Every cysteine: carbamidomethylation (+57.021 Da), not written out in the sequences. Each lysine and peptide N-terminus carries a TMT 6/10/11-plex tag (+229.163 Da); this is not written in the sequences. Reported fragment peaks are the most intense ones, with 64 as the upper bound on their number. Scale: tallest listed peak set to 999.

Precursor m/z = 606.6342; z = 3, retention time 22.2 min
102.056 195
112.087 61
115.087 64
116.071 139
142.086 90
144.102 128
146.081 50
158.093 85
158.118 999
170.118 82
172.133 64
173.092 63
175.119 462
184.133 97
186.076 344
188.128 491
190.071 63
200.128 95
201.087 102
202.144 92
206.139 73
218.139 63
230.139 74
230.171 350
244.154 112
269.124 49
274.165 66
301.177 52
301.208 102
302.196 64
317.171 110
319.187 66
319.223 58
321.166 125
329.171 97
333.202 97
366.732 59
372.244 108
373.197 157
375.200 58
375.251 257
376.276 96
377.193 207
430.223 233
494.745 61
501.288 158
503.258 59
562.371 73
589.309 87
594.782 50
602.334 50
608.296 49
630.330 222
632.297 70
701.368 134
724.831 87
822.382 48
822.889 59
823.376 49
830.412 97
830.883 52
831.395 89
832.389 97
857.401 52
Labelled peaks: {"y1 +R": 175.119, "y3 +AE": 375.200, "y4 +Q": 503.258, "y5 +E": 632.297, "y7++ +AR": 430.223, "y8++ +E": 494.745, "y10++ +AE": 594.782, "b1 +A": 301.208, "b2 +A": 372.244, "b3 +E": 501.288, "b4 +E": 630.330, "b5 +A": 701.368, "b6 +E": 830.412, "y1-NH3": 158.093, "a4": 602.334, "E immonium": 102.056, "R-NH3 immonium": 112.087, "intact tag": 230.171}
Best hit: AAEEAEEAREQAER (confidence 99%)
Mods: only the fixed ones; Molecular formula: C70[13C]4H121N22[15N]O30; Theoretical neutral mass: 1816.8754 Da; Precursor error: +2.9 ppm; Intensity explained: 31%; Cleavages seen: 11 of 13; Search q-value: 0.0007; Source protein: Plectin (Plec, Q9QXS1); Measured neutral mass: 1816.881 Da

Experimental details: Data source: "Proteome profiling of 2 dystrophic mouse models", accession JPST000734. Organism: Mus musculus. The sample: strain: C57BL/6 background; material: tibialis anterior muscle; health: mixed: healthy and Duchenne muscular dystrophy models; multiplexed genotypes: wild type, mdx, mdx52 (3 mice each); fraction: IEF fraction 29. Protease: trypsin. These are HCD spectra acquired on Q Exactive.